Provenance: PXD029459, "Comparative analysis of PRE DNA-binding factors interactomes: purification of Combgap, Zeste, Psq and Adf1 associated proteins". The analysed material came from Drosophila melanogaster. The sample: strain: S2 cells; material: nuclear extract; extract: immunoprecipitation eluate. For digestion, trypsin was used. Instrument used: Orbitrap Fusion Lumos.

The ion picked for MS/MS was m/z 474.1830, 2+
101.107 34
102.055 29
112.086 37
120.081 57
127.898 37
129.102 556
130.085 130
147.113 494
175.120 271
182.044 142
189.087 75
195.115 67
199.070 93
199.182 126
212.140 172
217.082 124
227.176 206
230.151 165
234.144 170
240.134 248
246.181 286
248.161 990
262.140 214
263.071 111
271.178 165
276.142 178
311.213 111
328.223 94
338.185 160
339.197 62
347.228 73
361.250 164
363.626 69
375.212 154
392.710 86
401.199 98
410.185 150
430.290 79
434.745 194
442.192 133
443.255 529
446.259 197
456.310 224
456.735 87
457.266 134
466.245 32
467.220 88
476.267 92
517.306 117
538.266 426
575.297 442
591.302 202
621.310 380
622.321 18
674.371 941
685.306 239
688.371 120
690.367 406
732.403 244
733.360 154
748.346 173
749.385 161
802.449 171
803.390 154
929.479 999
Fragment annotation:
175.120  y1 +R
338.185  y2 +Y
467.220  y3 +E
538.266  y4 +A
685.306  y5 +M[Oxidation]
263.071  b2 +DM[Oxidation]
199.070  b2-64
102.055  E immonium
Best hit: DM[Oxidation]M[Oxidation]AEYR
How sure: highly likely
Modified residues: oxidation on M2 and oxidation on M3; Formula: C37H58N10O15S2; Precursor mass error: -1.1 ppm; Cleavages seen: 5 of 6; From protein: Kinesin-like protein Klp10A (Klp10A, Q960Z0); Taxon: Drosophila melanogaster